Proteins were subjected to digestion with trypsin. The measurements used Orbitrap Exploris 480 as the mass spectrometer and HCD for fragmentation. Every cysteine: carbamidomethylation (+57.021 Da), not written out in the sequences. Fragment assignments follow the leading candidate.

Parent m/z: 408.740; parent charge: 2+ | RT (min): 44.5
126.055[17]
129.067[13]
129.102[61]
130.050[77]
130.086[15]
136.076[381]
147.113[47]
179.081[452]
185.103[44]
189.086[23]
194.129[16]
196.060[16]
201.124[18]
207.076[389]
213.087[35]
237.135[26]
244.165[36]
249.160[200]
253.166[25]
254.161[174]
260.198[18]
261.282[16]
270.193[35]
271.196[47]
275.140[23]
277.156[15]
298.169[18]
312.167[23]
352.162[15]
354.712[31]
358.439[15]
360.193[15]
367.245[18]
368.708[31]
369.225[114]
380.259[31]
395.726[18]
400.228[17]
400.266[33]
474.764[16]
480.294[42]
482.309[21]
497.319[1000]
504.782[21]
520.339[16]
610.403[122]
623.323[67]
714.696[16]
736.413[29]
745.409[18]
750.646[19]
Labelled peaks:
147.113	y1
244.165	y2
400.266	y3
497.319	y4
249.160	y4++
129.102	y1-H2O
130.086	y1-NH3
480.294	y4-NH3
400.228	prec-NH3++
Assignment: ATFPRPK
Assignment confidence: 80%
Lower-ranked matches: something unlisted 20%
Measured neutral mass: 815.465 Da